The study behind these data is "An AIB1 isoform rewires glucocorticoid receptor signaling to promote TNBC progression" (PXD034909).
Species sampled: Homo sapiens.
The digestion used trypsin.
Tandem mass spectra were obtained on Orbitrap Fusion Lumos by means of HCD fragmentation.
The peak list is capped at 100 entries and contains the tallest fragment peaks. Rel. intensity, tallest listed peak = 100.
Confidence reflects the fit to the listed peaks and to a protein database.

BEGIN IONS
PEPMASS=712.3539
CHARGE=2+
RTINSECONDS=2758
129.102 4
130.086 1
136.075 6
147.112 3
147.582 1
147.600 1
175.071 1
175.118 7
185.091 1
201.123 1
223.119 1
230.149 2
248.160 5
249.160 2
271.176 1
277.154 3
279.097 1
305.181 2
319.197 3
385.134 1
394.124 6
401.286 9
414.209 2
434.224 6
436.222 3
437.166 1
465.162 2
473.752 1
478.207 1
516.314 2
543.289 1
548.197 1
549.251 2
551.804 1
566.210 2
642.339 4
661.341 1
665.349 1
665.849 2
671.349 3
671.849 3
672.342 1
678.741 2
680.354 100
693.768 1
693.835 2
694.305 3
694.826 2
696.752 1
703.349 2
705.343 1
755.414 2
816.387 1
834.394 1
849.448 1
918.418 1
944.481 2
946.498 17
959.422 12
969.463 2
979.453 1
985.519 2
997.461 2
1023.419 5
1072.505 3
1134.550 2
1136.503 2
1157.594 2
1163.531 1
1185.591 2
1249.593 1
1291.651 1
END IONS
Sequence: SSM(ox)RPGFEDIIR
Conf.: almost certain
Modified residues: oxidation on M3
Elemental formula: C60H98N18O20S
Error: +0.5 ppm
Explained intensity: 61%
Cleavages seen: 8 of 11
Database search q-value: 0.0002
Measured neutral mass: 1422.693 Da
Assignments: y1 (175.118) | y3 (401.286) | y4 (516.314) | y7 (849.448) | y8 (946.498) | y8++ (473.752) | y9++ (551.804) | b2 (175.071) | b4 (478.207) | b9 (1023.419) | b10 (1136.503) | b11 (1249.593) | y2-NH3 (271.176) | y9-NH3++ (543.289) | b4-CH4SO (414.209) | b9-CH4SO (959.422) | b10-CH4SO (1072.505) | b11-CH4SO (1185.591) | parent-CH4SO++ (680.354) | parent-H2O++ (703.349)